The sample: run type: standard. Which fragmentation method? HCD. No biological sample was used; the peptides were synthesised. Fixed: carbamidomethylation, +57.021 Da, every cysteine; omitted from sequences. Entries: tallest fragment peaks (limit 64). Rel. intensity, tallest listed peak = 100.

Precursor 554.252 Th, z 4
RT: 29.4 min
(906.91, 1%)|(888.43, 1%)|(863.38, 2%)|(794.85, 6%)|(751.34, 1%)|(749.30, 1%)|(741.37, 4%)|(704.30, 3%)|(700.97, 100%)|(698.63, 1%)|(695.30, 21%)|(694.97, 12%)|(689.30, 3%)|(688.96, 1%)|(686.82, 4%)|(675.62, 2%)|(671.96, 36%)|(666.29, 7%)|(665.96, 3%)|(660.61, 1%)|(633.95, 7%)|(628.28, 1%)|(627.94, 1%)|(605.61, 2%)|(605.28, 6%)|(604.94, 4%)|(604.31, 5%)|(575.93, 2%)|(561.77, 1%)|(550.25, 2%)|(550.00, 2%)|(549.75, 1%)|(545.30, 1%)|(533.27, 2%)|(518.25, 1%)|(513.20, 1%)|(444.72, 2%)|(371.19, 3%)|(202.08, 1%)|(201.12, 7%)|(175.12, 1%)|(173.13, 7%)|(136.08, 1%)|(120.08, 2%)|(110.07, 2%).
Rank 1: ISNSSHSEYSSFFHAQTER
P(correct): 0.99
Theoretical neutral mass: 2212.9774 Da
Measured neutral mass: 2212.979 Da
Order taken from the database: Q16-E18
Assigned peaks:
ion	m/z
y1+	175.12
y4+	533.27
y5+	604.31
y6+	741.37
y6++	371.19
y7+	888.43
y7++	444.72
y8++	518.25
y9++	561.77
y10++	605.28
y11++	686.82
y12++	751.34
y13++	794.85
y14++	863.38
y14+++	575.93
y15++	906.91
y15+++	604.94
y16+++	633.95
y17+++	671.96
y18+++	700.97
b2+	201.12
a2+	173.13
p-H2O++++	549.75
p-NH3++++	550.00
internal SN	202.08
immonium H	110.07
immonium F	120.08
immonium Y	136.08
p-NH3++++ 13C	550.25